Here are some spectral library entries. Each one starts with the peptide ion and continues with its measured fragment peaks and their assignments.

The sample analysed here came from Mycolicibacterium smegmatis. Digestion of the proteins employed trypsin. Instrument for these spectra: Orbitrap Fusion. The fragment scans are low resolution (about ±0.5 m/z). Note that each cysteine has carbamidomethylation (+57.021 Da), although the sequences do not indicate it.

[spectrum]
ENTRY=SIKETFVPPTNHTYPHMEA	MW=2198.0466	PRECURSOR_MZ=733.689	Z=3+
         M/Z            I   Annotation
      129.13          100
      147.15           10
      157.14           11
      159.10           16
      169.05           11
      171.13           17
      173.19           29         a(2)
      175.10           16
      185.17           11
      186.13           11
      195.18           10
      201.11           25         b(2)
      207.13           10
      213.13           11
      219.22           15         y(2)
      221.06           18
      229.13           11
      235.13           22
      241.15           11
      249.14           25
      251.15           22
      286.12           11
      313.14           12
      331.17           10
      350.08           12         y(3)
      360.14           22
      378.19           18
      391.91            9
      412.14           12
      458.24           19         b(4)
      480.30           19
      500.26           13       b(9)++
      509.76           29
      512.04           12
      523.50           38
      536.04           19
      540.37           19
      577.63           14
      584.00           20
      588.44           15
      597.09           15
      597.93           11
      605.42           21
      640.04           19
      653.08           18
      658.36           17
      689.48           41
      697.84           28      y(12)++
      698.71           20
      701.19           21
      747.64           21      y(13)++
      793.55           11
      805.42           18         b(7)
      811.35           20
      828.03           12
      864.09           15
      890.49           12
     1000.36           16
     1045.56           13
     1068.56           12
     1092.61            9
     1297.61           10        y(11)
     1394.74           12        y(12)
     1395.73           14
Match confidence: high, 98%